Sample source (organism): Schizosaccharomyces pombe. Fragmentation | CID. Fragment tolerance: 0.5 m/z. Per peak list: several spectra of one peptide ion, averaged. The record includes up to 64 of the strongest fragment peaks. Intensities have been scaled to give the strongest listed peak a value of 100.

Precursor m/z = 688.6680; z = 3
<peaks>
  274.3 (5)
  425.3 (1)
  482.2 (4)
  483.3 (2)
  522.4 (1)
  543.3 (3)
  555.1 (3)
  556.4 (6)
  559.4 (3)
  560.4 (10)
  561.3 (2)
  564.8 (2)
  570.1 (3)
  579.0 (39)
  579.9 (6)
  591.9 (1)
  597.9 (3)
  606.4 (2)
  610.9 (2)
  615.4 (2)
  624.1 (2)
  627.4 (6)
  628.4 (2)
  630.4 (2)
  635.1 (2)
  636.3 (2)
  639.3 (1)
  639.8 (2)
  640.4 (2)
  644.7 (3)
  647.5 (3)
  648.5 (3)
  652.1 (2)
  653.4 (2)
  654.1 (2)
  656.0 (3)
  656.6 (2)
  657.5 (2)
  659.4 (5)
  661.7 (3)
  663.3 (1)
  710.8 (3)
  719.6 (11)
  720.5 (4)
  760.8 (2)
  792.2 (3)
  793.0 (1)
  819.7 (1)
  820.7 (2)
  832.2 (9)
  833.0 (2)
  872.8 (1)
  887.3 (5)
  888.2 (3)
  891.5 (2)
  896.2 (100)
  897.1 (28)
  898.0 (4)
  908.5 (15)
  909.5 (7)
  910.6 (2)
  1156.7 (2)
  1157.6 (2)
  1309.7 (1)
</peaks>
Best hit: NDHDPRNPPIPPSPQQPSA
Conf.: fairly high
Other contenders: none close
Modifications: none
Share of listed intensity explained: 55%
Backbone bonds with an ion: 5 of 18
Fragment ions: 274.3 is y3, 908.5 is y9, 792.2 is y15^2+, 482.2 is b4, 1156.7 is b10, 579.0 is b10^2+, 719.6 is b13^2+, 832.2 is b15^2+, 896.2 is b16^2+, 483.3 is b4 M+1, 909.5 is y9 M+1, 1157.6 is b10 M+1